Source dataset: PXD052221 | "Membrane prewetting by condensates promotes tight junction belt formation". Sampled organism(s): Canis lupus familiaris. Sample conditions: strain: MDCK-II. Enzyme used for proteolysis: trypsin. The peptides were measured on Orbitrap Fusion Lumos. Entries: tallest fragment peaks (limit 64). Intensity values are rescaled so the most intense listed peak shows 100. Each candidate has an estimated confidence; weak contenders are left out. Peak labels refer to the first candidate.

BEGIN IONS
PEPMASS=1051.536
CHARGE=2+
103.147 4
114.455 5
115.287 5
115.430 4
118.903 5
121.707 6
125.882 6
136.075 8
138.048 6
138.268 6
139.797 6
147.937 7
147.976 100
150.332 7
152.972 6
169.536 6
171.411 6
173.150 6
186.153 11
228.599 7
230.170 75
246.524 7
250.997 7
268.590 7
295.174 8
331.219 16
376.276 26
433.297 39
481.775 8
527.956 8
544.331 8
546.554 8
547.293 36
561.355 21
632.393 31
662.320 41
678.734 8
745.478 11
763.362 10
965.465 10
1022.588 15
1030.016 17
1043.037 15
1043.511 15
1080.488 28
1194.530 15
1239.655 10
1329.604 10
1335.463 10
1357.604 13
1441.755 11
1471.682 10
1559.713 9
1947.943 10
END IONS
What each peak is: Imm-Y (136.075); tag ion (230.170); b1+ (331.219); y1+ (376.276); y2+ (433.297); y3-NH3+ (544.331); b3+ (547.293); y3+ (561.355); y4+ (632.393); b4+ (662.320); y5+ (745.478); b5+ (763.362); b7+ (965.465); y7+ (1022.588); b8+ (1080.488); b9+ (1194.530); a10+ (1329.604); b10+ (1357.604)
Best hit: [+229.1629]-TTDDTTTDNYIAQGK[+229.1629]
Probability: 99%
Not ruled out: none
Molecular formula: C83[13C]8H146N20[15N]2O34; Monoisotopic mass: 2101.0581 Da; Matched intensity: 52%; Backbone bonds with an ion: 12 of 14; Precursor neutral mass: 2101.057 Da; Order not fixed by the main ion series: T2-D3